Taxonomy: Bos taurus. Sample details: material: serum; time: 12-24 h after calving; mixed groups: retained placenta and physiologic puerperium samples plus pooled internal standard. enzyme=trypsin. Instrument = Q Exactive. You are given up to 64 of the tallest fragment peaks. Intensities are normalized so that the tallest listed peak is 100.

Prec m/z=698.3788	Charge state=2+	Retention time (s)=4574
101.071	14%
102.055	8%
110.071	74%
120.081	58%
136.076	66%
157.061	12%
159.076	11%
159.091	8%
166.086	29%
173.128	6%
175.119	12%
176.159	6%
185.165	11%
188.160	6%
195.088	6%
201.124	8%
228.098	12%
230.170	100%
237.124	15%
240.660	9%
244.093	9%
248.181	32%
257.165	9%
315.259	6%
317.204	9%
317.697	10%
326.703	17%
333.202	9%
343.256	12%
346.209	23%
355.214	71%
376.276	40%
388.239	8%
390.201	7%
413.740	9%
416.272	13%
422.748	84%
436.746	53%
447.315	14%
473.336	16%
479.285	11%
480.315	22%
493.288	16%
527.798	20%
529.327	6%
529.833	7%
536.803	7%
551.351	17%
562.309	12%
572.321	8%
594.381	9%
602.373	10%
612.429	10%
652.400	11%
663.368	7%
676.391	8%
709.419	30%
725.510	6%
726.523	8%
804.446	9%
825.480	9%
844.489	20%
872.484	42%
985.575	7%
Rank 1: [TMT6plex]-LHATGYISSAF - 99%
PTMs: a TMT 6/10/11-plex tag on the N-terminus
Theoretical neutral mass: 1394.7397 Da
Mass error: +2.4 ppm
Explained intensity: 59%
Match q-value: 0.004
Residues the ladder does not order: none
Peak assignments: y1 = 166.086; y2 = 237.124; b1 = 343.256; b2 = 480.315; b3 = 551.351; b4 = 652.400; b5 = 709.419; b5²⁺ = 355.214; b6 = 872.484; b6²⁺ = 436.746; b7 = 985.575; b7²⁺ = 493.288; b8²⁺ = 536.803; b5-H2O²⁺ = 346.209; b8-H2O²⁺ = 527.798; a1 = 315.259; a6 = 844.489; TG internal = 159.076; IS-CO internal = 173.128; IS internal = 201.124; imm H = 110.071; imm F = 120.081; imm Y = 136.076; intact tag = 230.170